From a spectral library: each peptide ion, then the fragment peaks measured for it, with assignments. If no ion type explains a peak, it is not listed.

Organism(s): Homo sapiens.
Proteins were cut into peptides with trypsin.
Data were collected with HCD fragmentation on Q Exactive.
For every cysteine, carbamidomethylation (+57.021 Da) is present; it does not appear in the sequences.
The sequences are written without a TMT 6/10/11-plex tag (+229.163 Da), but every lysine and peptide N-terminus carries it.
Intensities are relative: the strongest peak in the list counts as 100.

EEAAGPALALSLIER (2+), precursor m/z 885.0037
102.055	15.9% [imm(E)]
175.119	39.0% [y1]
230.170	100.0% [tag ion]
331.217	15.4% [a1]
359.212	26.2% [b1]
460.262	9.8% [a2]
488.256	32.5% [b2]
559.292	25.8% [b3]
630.329	30.3% [b4]
659.359	22.2% [a5]
687.348	14.9% [b5]
855.436	22.3% [b7]
876.002	10.9% [prec-H2O^2+]
968.532	19.0% [b8]
1039.564	13.5% [b9]
1139.685	22.9% [y11]
1210.720	16.7% [y12]
1281.746	17.6% [y13]
1410.805	13.7% [y14]
Confidence: 99%

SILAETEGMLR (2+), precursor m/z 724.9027
102.055	23.8% [imm(E)]
104.053	15.4% [imm(M)]
158.092	13.1% [y1-NH3]
175.119	56.4% [y1]
230.171	100.0% [tag ion]
271.176	14.3% [y2-NH3]
289.207	10.3% [a1]
317.203	39.5% [b1]
402.293	14.2% [a2]
430.287	32.7% [b2]
476.266	32.2% [y4]
543.372	29.5% [b3]
614.409	25.2% [b4]
706.355	21.9% [y6]
743.453	29.6% [b5]
844.503	11.8% [b6]
906.435	23.1% [y8]
1019.521	25.1% [y9]
1030.564	30.8% [b8]
1132.606	14.4% [y10]
Confidence: 99%

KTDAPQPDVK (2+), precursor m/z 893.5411
226.120	3.1% [int. PQ]
230.171	71.5% [tag ion]
376.277	43.0% [y1]
475.345	81.8% [y2]
550.334	10.0% [b6^2+]
559.433	9.2% [a1]
587.430	26.3% [b1]
656.370	11.9% [b8^2+]
687.424	48.5% [y4]
798.462	4.0% [y5-NH3]
803.505	100.0% [b3]
815.474	5.6% [y5]
874.547	26.8% [b4]
884.534	6.2% [prec-H2O^2+]
912.540	23.3% [y6]
983.568	33.8% [y7]
1071.659	9.3% [a6]
1099.649	28.2% [b6]
1199.651	11.8% [y9]
1311.737	38.3% [b8]
Confidence: 99%

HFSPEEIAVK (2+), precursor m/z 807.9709
110.072	11.5% [imm(H)]
120.082	3.0% [imm(F)]
230.171	100.0% [tag ion]
339.235	13.5% [a1]
356.147	2.9% [int. PEE]
367.230	35.0% [b1]
376.277	36.2% [y1]
475.345	13.2% [y2]
486.305	7.2% [a2]
514.299	19.7% [b2]
546.383	13.6% [y3]
601.331	14.6% [b3]
659.470	8.0% [y4]
788.514	2.8% [y5]
827.429	3.6% [b5]
956.467	8.4% [b6]
1014.607	14.6% [y7]
1069.557	5.4% [b7]
1101.640	14.6% [y8]
1140.591	6.2% [b8]
1239.667	4.5% [b9]
1248.708	12.2% [y9]
Confidence: 99%